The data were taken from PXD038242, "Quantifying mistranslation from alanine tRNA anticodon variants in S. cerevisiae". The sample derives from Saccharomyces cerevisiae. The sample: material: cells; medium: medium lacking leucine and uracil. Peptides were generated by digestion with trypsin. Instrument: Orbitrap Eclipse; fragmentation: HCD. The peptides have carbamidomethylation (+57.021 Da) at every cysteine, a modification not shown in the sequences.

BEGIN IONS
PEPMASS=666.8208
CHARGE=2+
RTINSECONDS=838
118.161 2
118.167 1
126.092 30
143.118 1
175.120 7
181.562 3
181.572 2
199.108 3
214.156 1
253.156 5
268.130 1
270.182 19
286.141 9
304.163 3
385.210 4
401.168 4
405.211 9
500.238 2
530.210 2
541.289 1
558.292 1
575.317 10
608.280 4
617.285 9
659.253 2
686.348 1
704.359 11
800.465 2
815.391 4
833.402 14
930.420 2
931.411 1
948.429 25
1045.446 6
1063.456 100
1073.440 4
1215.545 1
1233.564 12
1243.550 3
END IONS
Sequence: VK[+42.0106]DDEEK[+42.0106]TER [90%]
Modifications: acetylation on K2 and acetylation on K7
Precursor error: +4.9 ppm
Bond coverage: 9 of 9
Order not shown by the fragments: none
Annotation:
1063.456 → y8
126.092 → Imm-K(ac)-NH3
948.429 → y7
270.182 → b2
833.402 → y6
1233.564 → y9
704.359 → y5
575.317 → y4
286.141 → int K[+42.0106]D
405.211 → y3
617.285 → y9^2
175.120 → y1
1045.446 → y8-H2O
253.156 → b2-NH3
401.168 → int K[+42.0106]DD
385.210 → b3
608.280 → y9-H2O^2
815.391 → y6-H2O
304.163 → y2
930.420 → y7-H2O
530.210 → int K[+42.0106]DDE
500.238 → b4
686.348 → y5-H2O
931.411 → y7-NH3
143.118 → Imm-K(ac)
558.292 → y4-NH3
1215.545 → y9-H2O